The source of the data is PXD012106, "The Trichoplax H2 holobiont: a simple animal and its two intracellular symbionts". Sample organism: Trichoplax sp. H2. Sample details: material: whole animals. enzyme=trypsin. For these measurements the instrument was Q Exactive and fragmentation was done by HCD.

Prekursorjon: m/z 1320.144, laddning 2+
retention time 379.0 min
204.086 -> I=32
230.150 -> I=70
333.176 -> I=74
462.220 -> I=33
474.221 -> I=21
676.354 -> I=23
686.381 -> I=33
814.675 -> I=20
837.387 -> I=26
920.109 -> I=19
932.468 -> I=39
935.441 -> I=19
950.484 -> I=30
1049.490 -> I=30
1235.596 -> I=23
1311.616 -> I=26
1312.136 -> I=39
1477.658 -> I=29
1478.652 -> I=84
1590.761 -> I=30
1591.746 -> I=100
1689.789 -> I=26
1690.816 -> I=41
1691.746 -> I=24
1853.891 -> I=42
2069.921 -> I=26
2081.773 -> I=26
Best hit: VLTKEDTYVIDEAIDEETLEGEK
Assignment confidence: very likely
Mods: none
Molecular formula: C114H183N25O46
Theoretical neutral mass: 2638.2749 Da
Bonds covered: 7 of 22
Measured neutral mass: 2638.273 Da
Peaks accounted for: 333.176 is y3+ | 932.468 is b8-H2O+ | 462.220 is y4+ | 686.381 is b6+ | 950.484 is b8+ | 1590.761 is y14+ | 1477.658 is y13+ | 1311.616 is precursor-NH3++ | 1689.789 is y15+ | 676.354 is y6+ | 474.221 is internal TKED